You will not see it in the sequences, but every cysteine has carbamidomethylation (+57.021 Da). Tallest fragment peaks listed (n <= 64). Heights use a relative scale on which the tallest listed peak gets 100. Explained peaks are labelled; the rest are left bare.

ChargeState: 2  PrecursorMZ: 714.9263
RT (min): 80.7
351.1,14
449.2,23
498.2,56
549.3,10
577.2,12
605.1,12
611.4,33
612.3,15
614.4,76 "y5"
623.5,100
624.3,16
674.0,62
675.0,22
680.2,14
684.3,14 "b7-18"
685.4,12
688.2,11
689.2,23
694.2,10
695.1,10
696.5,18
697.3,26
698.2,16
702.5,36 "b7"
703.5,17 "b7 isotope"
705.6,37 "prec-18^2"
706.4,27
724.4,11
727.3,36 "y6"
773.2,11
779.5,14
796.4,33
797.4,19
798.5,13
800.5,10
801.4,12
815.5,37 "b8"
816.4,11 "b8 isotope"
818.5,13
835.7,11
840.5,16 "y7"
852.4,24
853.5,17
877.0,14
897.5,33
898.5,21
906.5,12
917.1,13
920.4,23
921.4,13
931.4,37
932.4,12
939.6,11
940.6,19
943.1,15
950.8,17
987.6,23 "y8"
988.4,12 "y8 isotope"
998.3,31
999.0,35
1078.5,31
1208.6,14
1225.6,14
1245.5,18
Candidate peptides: {"GSALLFLLPQELK": "90%"}
PTMs: none | Chemical formula: C68H113N15O18 | Calculated monoisotopic mass: 1427.8388 Da | Error: -0.5 ppm | Share of listed intensity explained: 22% | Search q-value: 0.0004 | Neutral mass: 1427.838 Da | Stretches of unproven order: G1-L5, P9-K13

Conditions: Proteolysis was carried out with trypsin. For these spectra the fragmentation method was CID. Fragment m/z values are accurate only to about 0.5.